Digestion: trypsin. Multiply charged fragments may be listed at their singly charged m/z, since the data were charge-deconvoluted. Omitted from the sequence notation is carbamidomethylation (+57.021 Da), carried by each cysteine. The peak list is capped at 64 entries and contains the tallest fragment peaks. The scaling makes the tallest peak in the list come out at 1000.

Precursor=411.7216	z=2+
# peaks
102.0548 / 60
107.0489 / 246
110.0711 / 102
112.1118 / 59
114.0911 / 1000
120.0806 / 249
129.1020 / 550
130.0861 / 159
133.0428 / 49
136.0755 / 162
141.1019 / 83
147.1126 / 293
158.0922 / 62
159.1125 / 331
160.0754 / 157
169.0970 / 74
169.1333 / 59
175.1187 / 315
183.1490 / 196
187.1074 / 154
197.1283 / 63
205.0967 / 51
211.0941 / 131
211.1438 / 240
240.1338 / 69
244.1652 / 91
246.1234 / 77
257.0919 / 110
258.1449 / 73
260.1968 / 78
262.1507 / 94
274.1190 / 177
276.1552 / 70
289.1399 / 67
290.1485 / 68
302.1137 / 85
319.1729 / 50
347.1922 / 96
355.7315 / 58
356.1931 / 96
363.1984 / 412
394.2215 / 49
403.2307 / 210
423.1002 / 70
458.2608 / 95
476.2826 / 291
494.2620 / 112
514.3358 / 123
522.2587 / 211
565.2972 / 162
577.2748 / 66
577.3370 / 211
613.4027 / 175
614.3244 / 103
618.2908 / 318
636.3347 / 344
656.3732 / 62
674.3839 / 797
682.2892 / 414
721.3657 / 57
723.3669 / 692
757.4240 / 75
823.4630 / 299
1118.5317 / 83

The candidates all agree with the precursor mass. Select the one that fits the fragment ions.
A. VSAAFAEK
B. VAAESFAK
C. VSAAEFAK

Answer: A
For the b and y ions, the match counts are 9 for A, 2 for B and 7 for C.

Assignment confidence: almost certain
Identified fragments: E immonium 102.0548, F immonium 120.0806, y1-H2O 129.1020, y1-NH3 130.0861, y1 147.1126, a2 159.1125, b2-H2O 169.0970, b2 187.1074, b3-H2O 240.1338, b3 258.1449, y2 276.1552, internal AAF 290.1485, y3 347.1922, y4 494.2620, y5 565.2972, y6 636.3347, y7 723.3669